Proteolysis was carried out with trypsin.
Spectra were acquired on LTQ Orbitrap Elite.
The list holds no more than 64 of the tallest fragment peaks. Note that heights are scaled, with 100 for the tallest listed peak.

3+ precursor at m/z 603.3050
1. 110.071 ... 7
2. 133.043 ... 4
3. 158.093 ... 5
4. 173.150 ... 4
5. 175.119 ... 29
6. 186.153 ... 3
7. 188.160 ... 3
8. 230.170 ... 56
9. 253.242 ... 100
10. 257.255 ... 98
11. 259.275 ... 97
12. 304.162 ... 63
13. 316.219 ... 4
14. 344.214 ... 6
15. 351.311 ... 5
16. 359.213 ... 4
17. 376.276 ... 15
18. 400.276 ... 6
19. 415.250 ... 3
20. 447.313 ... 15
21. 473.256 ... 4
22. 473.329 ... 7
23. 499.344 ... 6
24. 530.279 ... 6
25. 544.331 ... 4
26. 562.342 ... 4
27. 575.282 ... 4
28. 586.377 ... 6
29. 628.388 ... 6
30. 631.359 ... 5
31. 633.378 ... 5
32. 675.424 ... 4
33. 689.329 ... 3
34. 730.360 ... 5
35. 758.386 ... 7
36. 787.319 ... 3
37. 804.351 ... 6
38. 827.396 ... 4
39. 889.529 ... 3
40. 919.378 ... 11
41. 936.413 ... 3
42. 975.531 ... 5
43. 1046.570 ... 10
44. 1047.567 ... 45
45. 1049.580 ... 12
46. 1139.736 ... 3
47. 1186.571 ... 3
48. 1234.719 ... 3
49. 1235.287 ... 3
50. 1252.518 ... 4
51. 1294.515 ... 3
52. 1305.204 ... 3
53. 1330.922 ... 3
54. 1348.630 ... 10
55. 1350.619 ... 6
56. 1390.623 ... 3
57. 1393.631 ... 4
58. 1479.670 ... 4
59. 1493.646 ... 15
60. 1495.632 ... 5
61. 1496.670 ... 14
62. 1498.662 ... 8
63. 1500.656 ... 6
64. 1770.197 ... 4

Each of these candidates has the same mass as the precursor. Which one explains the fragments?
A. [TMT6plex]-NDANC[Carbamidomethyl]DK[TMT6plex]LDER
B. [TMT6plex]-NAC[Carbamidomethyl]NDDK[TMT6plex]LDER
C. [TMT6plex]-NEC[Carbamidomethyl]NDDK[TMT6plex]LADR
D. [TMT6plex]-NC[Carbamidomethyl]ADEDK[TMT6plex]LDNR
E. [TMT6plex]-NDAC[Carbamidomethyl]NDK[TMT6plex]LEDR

Result: B, [TMT6plex]-NAC[Carbamidomethyl]NDDK[TMT6plex]LDER. The b and y ions that match come to 7 for A, 9 for B, 3 for C, 3 for D and 6 for E.

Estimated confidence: 99%
Marked peaks: {"175.119": "y1", "304.162": "y2", "889.529": "y5", "344.214": "b1", "415.250": "b2", "575.282": "b3", "689.329": "b4", "804.351": "b5", "919.378": "b6", "158.093": "y1-NH3", "787.319": "b5-NH3", "316.219": "a1", "133.043": "imm. C(cam)", "230.170": "tag ion"}